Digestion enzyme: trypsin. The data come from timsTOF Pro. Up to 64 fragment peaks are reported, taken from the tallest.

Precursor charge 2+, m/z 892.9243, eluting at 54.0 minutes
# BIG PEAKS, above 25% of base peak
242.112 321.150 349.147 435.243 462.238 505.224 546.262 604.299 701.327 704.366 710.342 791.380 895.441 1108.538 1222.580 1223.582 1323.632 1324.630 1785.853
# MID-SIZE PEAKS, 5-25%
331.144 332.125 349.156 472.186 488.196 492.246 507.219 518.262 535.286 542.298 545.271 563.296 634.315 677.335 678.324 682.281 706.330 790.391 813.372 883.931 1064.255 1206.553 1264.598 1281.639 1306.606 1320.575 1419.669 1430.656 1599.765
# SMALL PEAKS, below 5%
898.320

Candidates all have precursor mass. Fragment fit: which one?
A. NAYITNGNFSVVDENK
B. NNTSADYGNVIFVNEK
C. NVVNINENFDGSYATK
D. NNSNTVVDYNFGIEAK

A
The b and y ions that match come to 10 for A, 0 for B, 0 for C and 0 for D.

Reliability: 0.99
What each peak is: 321.150: a3; 331.144: b3-H2O; 332.125: b3-NH3; 349.147: b3; 349.156: internal-NFS; 462.238: b4; 488.196: y4-NH3; 492.246: internal-YITN; 505.224: y4; 545.271: b5-H2O; 546.262: b5-NH3; 563.296: b5; 604.299: y5; 677.335: b6; 710.342: y13-NH3++; 790.391: y7; 791.380: y14-H2O++; 883.931: precursor-H2O++; 1108.538: y10; 1222.580: y11; 1306.606: y12-NH3; 1323.632: y12; 1324.630: y12 isotope; 1419.669: y13-NH3; 1599.765: y14